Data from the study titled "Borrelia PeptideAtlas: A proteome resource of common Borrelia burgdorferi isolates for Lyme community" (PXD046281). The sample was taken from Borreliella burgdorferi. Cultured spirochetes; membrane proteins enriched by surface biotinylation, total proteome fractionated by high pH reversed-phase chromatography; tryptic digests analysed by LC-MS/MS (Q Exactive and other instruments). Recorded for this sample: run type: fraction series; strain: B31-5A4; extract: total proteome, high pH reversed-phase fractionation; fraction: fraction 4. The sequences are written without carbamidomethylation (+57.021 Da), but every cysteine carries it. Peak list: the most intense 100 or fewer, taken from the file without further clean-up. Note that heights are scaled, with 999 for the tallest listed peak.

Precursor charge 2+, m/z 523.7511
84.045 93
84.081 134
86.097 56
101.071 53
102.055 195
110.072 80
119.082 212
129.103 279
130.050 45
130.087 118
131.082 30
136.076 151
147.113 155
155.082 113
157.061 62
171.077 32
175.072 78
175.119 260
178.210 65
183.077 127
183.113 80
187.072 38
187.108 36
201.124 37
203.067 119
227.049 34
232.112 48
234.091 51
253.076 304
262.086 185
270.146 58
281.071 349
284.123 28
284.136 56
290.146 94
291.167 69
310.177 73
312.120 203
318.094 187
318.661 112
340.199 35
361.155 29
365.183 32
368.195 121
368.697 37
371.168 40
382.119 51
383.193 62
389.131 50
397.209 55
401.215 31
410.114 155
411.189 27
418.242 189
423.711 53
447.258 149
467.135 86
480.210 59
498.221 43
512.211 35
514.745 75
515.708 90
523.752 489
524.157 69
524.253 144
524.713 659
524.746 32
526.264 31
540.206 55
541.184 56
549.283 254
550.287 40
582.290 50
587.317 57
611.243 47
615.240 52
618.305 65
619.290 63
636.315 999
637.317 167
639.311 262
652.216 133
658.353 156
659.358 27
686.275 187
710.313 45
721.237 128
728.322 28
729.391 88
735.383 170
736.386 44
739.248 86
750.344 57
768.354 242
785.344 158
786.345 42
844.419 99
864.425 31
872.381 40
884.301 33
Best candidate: (-18.01)-EAEVSMKDR, confident
Mods: cyclisation to pyroglutamate on the N-terminus
Calculated monoisotopic mass: 1045.4862 Da
Mass error: +1.3 ppm
Share of listed intensity explained: 40%
Bonds covered: 7 of 8
Marked peaks: 84.05 a1, 84.08 immonium K-NH3, 102.06 immonium E, 155.08 a2, 175.12 y1, 183.08 b2, 284.12 a3, 290.15 y2, 312.12 b3, 318.66 y5++, 368.20 y6++, 368.70 y6++ 13C, 383.19 a4, 401.22 y3-NH3, 411.19 b4, 418.24 y3, 423.71 y7-H2O++, 480.21 b5-H2O, 498.22 b5, 514.75 prec-H2O++, 523.75 prec++, 524.25 prec++ 13C, 524.75 prec++ 13C2, 549.28 y4, 550.29 y4 13C, 618.31 y5-H2O, 619.29 y5-NH3, 636.32 y5, 637.32 y5 13C, 735.38 y6, 736.39 y6 13C, 864.43 y7, 872.38 b8